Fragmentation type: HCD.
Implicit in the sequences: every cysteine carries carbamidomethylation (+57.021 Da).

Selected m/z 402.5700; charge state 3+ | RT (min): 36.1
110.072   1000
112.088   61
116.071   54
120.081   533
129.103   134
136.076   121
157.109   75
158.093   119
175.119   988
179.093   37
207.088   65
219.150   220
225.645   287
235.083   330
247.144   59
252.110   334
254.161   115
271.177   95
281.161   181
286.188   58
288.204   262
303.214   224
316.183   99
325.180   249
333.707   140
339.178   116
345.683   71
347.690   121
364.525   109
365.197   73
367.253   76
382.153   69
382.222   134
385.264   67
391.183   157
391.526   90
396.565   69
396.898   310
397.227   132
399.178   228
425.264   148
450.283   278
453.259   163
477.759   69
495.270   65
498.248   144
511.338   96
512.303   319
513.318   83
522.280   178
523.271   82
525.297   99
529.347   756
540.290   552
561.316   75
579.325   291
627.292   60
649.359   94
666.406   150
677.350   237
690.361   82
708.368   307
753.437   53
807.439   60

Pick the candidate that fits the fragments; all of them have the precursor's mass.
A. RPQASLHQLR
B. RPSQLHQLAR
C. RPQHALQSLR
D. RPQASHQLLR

Best fit: D
Tally of matched b and y ions: 10 for A, 3 for B, 5 for C and 13 for D.

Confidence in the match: near certain, 99%
Marked peaks: 110.072 imm(H), 175.119 y1, 529.347 y4, 540.290 b5, 288.204 y2, 677.350 b6, 522.280 b5-H2O, 453.259 b4, 666.406 y5, 425.264 a4, 333.707 y5++, 382.222 b3, 158.093 y1-NH3, 339.178 b6++, 254.161 b2, 525.297 y9++, 511.338 y4-H2O, 271.177 y2-NH3, 649.359 a6, 157.109 y1-H2O, 365.197 b3-NH3, 396.565 parent-H2O+++, 112.088 imm(R-NH3), 753.437 y6